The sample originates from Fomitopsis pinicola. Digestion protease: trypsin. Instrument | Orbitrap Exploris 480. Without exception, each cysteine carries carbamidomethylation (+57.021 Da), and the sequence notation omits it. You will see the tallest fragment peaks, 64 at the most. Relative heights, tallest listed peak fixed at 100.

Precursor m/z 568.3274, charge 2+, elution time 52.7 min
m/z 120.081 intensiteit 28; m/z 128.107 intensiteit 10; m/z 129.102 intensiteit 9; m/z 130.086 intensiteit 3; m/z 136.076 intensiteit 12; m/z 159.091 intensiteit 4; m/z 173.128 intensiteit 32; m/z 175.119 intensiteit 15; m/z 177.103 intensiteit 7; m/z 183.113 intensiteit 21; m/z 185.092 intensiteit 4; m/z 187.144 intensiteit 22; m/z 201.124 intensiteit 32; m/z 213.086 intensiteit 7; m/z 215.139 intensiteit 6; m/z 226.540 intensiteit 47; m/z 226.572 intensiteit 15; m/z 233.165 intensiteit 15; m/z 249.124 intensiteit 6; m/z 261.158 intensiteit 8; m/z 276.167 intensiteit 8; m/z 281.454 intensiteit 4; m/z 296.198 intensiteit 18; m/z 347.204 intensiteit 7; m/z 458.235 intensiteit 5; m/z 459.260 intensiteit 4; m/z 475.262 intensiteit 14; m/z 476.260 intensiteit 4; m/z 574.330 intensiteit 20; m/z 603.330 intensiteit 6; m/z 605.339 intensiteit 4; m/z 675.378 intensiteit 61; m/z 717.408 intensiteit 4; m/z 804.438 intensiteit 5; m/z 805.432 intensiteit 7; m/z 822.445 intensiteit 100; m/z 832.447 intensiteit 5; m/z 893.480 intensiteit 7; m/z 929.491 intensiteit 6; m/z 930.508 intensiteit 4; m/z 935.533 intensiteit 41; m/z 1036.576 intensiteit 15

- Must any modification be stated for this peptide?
  None.

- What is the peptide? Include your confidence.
  VTIFTVQATR (99%)

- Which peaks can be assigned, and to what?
  175.119: y1
276.167: y2
347.204: y3
475.262: y4
574.330: y5
675.378: y6
822.445: y7
935.533: y8
1036.576: y9
201.124: b2
458.235: y4-NH3
804.438: y7-H2O
459.260: y8-H2O^2+
183.113: b2-H2O
296.198: b3-H2O
173.128: a2
187.144: internal TI-CO
215.139: internal TI
233.165: internal IF-CO
249.124: internal FT
261.158: internal IF
120.081: F immonium

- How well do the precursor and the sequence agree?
  Theory gives m/z 568.3271; the error is then +0.5 ppm.

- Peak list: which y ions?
  y1, y2, y3, y4, y5, y6, y7, y8 and y9.